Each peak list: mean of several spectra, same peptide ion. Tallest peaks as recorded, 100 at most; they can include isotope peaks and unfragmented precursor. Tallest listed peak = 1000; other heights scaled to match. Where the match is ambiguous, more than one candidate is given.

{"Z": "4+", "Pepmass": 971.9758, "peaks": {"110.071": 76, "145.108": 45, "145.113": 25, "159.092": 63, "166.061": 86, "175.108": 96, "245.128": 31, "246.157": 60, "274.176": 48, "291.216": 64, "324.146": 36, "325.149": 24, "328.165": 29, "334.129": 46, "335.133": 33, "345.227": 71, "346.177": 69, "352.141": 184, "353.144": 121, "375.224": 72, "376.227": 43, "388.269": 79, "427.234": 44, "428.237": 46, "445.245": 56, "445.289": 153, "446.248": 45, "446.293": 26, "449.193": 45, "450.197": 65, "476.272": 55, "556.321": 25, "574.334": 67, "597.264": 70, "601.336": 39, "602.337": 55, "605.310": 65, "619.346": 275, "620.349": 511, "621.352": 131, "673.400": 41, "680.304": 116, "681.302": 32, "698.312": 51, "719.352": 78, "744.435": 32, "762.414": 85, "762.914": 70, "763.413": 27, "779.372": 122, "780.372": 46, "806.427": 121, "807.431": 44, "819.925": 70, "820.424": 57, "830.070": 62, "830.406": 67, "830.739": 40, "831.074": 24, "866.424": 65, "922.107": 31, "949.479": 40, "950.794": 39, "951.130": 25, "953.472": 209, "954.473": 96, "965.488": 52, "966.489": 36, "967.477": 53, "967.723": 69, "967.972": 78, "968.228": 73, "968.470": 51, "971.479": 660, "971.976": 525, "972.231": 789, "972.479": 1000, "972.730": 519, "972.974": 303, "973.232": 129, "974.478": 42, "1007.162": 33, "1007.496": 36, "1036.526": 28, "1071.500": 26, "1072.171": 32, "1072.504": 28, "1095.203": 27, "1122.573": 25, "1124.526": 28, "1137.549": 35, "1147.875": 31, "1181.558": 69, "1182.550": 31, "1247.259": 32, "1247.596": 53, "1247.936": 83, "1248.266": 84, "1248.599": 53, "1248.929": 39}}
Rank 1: [iTRAQ4plex]-TVMENFVAFVDK[iTRAQ4plex]C[Carbamidomethyl]C[Carbamidomethyl]AADDK[iTRAQ4plex]EAC[Carbamidomethyl]FAVEGPK[iTRAQ4plex], 0.99
Modifications: an iTRAQ 4-plex tag on the N-terminus, an iTRAQ 4-plex tag on K12, carbamidomethylation on C13, carbamidomethylation on C14, an iTRAQ 4-plex tag on K19, carbamidomethylation on C22 and an iTRAQ 4-plex tag on K29
Peak assignments:
intact tag 145.108
b1+ 246.157
y1+ 291.216
b2+ 345.227
y2+ 388.269
y3+ 445.289
y3+ isotope 446.293
y4-H2O+ 556.321
y4+ 574.334
b4+ 605.310
y5+ 673.400
b5+ 719.352
y6+ 744.435
y11++ 762.414
y11++ isotope 762.914
y11++ 2nd isotope 763.413
y12++ 819.925
y12++ isotope 820.424
y18+++ 830.070
y18+++ isotope 830.406
y18+++ 2nd isotope 830.739
y18+++ 3rd isotope 831.074
b6+ 866.424
b7+ 965.488
b7+ isotope 966.489
precursor-H2O++++ 967.477
precursor-NH3++++ 967.723
precursor-NH3++++ isotope 967.972
precursor-NH3++++ 2nd isotope 968.228
precursor-NH3++++ 3rd isotope 968.470
precursor++++ 971.976
precursor++++ isotope 972.231
precursor++++ 2nd isotope 972.479
precursor++++ 3rd isotope 972.730
y23+++ 1007.162
y23+++ isotope 1007.496
b8+ 1036.526
b24+++ 1071.500
y9+ 1122.573

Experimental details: The material is from Plasmodium falciparum. Fragmentation used: HCD.